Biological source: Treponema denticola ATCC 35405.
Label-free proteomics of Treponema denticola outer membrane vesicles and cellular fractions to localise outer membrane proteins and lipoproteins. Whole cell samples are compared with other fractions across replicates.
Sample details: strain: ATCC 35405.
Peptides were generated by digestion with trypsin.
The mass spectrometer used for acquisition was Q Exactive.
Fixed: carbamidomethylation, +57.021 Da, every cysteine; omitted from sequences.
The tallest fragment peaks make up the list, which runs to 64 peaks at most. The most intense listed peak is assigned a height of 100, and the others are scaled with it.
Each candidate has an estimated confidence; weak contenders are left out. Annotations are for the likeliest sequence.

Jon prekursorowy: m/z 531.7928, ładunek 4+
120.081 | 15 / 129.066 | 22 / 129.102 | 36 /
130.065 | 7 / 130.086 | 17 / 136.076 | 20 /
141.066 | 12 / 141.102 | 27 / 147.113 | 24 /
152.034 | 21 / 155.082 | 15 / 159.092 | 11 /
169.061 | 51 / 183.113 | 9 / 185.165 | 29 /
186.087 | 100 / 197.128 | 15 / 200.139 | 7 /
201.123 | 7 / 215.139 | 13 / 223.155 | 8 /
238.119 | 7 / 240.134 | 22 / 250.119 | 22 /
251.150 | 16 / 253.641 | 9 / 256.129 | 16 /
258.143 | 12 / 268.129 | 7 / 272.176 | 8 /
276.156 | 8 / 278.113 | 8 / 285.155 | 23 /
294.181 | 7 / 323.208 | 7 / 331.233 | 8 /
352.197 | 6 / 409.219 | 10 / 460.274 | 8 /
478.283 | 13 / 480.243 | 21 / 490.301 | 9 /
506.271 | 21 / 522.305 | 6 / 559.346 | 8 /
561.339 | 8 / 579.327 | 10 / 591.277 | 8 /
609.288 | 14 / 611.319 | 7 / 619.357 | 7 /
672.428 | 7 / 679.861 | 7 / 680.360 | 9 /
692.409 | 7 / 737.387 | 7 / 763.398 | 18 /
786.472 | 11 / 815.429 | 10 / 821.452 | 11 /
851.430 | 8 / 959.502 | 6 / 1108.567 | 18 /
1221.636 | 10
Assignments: 147.11 -> y1 +K, 276.16 -> y2 +E, 480.24 -> y4 +GF, 609.29 -> y5 +E, 737.39 -> y6 +K, 851.43 -> y7 +N, 1108.57 -> y10 +GSL, 1221.64 -> y11 +L, 611.32 -> y11++, 679.86 -> y12++ +H, 815.43 -> y15++ +GTL, 186.09 -> b2 +GQ, 285.16 -> b3 +V, 129.10 -> y1-H2O, 130.09 -> y1-NH3, 258.14 -> y2-H2O, 591.28 -> y5-H2O, 169.06 -> b2-NH3, 268.13 -> b3-NH3, 238.12 -> internal-PGT-H2O, 256.13 -> internal-PGT, 352.20 -> internal-TLH, 409.22 -> internal-GTLH, 506.27 -> internal-PGTLH, 619.36 -> internal-PGTLHL, 120.08 -> imm. F, 680.36 -> y12++ isotope
Putative peptide: GQVIPGTLHLGSLNKEGFEK (0.99)
Modified residues: none | Molecular formula: C95H154N26O29 | Calculated mass: 2123.1375 Da | Precursor error: +2.2 ppm | Intensity explained: 51% | Bonds covered: 12 of 19 | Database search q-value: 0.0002 | From protein: Thioredoxin domain-containing protein (TDE_2372, Q73K50) | Species: Treponema denticola | Observed mass: 2123.142 Da | Order not fixed by the main ion series: G1-Q2, I4-P5, G6-L8, G11-L13, G17-F18